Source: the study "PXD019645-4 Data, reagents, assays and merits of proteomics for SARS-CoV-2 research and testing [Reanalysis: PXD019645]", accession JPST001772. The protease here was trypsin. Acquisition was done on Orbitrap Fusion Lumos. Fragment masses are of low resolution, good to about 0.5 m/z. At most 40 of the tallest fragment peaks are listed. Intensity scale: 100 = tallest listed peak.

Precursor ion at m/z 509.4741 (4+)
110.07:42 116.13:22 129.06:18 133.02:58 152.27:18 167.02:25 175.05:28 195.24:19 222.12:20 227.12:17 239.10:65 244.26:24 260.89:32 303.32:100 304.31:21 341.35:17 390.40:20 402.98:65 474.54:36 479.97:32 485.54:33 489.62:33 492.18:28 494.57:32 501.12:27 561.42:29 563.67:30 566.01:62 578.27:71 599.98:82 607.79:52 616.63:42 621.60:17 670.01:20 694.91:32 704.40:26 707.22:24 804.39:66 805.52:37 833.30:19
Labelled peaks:
y1 +R: 175.05
y2 +K: 303.32
y2^2+: 152.27
y4 +C(cam)D: 578.27
y5 +E: 707.22
y6 +P: 804.39
y13^3+: 566.01
y14^3+ +T: 599.98
b2 +TH: 239.10
b7^2+: 390.40
b10^2+ +YEC(cam): 616.63
b2-NH3: 222.12
immonium H: 110.07
y6 iso1: 805.52
Rank 1: THTGERPYEC(cam)PEC(cam)DKR
Certainty: 99%
Elemental formula: C82H127N27O30S2 | Monoisotopic mass: 2033.8684 Da | Precursor error: -0.5 ppm | Intensity explained: 47% | Bond coverage: 8 of 15